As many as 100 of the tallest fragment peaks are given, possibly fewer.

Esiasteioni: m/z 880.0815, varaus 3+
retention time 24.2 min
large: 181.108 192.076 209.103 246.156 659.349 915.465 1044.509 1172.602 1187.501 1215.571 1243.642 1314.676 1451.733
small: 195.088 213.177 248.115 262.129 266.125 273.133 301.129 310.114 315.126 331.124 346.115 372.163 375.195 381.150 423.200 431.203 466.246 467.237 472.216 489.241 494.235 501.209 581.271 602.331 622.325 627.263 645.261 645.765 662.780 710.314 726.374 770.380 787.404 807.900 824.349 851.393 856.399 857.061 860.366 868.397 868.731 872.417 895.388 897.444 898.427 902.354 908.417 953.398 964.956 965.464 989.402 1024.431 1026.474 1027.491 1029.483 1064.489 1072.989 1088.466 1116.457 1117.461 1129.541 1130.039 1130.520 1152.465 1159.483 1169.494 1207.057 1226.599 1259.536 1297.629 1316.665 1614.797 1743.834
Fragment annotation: b2 (209.103), y12 (1314.676), y11 (1243.642), y9 (1044.509), y10 (1172.602), a2 (181.108), y8 (915.465), y2 (246.156), y22++ (1215.571), b11 (1187.501), y13 (1451.733), y6 (659.349), b4 (381.150), b3 (266.125), y7 (787.404), y14 (1614.797), y13++ (726.374), y20++ iso1 (1130.039), b10 (1024.431), y14++ (807.900), b5 (494.235), y22-NH3++ (1207.057), HGD internal (310.114), b12++ (662.780), y19++ (1072.989), HG internal (195.088), y11-NH3 (1226.599), y20++ (1129.541), y4 (489.241), y8-NH3 (898.427), YH-CO internal (273.133), y7-NH3 (770.380), b8 (824.349), y15 (1743.834), y11++ (622.325), y19-NH3++ (1064.489), b9 (895.388), y9-NH3 (1027.491), y3 (375.195), YH internal (301.129), b6 (581.271), b11-H2O (1169.494), y23+++ (856.399), y17++ (964.956), AEYH internal (501.209), y12-NH3 (1297.629), b7 (710.314), y5 (602.331), y8-H2O (897.444), y18++ (1029.483), y15++ (872.417), HGDL internal (423.200), b3-H2O (248.115), y4-NH3 (472.216), SEN internal (331.124)
Leading candidate: AHGDLSENAEYHAAKEQQGLNEAR
Chance of being right: 0.99
Modified residues: none; Elemental formula: C109H168N36O41; Explained intensity: 81%; Bonds covered: 22 of 23; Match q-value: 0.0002; Residues whose order the peaks leave open: A23-R24

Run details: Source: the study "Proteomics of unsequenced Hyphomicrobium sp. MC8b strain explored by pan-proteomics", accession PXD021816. The sample was obtained from Hyphomicrobium sp. MC8b. The sample: strain: MC8b; material: cells; medium: mineral minimal medium; time: exponential phase; genome: PRJEB40967. Protease used: trypsin. What were the spectra measured on? Q Exactive HF.